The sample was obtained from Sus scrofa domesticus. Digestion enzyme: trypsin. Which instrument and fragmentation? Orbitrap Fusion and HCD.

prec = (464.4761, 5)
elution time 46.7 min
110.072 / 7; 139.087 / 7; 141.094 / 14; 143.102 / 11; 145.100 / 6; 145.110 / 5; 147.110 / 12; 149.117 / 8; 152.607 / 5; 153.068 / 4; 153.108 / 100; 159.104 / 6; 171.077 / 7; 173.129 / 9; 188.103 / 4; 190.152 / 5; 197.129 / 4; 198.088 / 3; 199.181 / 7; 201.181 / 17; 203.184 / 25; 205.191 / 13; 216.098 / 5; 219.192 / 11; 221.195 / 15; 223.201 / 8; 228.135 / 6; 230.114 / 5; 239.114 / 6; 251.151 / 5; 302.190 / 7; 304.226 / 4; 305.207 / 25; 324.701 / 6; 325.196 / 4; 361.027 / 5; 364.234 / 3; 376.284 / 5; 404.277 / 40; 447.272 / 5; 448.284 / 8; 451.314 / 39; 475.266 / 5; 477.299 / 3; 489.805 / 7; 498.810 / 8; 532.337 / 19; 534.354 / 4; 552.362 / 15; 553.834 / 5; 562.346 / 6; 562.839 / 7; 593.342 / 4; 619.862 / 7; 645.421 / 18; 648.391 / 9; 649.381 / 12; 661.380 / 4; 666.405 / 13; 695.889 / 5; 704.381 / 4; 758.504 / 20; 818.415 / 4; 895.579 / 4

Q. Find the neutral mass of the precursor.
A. The expression (m/z − 1.00728) × 5 evaluates to 2317.344 Da.

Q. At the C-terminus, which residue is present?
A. That is lysine (K).

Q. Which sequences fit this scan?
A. {"(itraq8)-VQLLHTQNTSLINTK(itraq8)": "99%"}

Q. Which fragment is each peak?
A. b1 (404.277), y1 (451.314), b4 (758.504), b2 (532.337), b3 (645.421), y2 (552.362), y3 (666.405), y3-NH3 (649.381), y3-H2O (648.391), b6^2 (498.810), b5^2 (448.284), b8^2 (619.862), b6-H2O^2 (489.805), b7^2 (562.839), imm H (110.072), y3-H2O^2 (324.701), b7-H2O^2 (553.834), a1 (376.284), y3-NH3^2 (325.196), b9-H2O^2 (661.380), y2-H2O (534.354), internal LLH (364.234)

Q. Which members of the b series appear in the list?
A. b1, b2, b3, b4, b5, b6, b7 and b8.